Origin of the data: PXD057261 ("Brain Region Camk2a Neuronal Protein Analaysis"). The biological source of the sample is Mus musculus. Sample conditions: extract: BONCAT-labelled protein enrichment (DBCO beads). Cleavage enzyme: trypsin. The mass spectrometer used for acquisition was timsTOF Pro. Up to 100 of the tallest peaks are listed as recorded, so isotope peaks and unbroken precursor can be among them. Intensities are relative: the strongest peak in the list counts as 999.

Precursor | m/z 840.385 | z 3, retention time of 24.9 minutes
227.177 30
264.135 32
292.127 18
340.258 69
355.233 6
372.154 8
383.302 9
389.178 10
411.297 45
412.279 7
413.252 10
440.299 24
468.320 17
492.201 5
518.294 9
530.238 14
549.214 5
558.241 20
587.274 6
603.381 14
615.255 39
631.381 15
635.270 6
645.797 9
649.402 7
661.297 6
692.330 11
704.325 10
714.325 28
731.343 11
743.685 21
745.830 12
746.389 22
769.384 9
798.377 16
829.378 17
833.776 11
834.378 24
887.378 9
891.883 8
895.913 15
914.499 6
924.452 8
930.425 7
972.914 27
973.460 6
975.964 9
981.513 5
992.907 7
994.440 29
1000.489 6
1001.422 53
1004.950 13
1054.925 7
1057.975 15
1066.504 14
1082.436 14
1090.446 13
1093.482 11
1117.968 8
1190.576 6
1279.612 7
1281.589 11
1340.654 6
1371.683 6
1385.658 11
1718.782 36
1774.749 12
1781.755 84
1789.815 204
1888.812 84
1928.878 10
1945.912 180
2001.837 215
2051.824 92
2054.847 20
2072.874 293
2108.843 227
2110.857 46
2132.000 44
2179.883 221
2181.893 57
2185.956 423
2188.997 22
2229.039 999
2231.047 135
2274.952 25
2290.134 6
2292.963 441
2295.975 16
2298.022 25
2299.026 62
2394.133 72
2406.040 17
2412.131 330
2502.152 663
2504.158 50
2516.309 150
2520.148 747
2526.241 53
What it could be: unidentified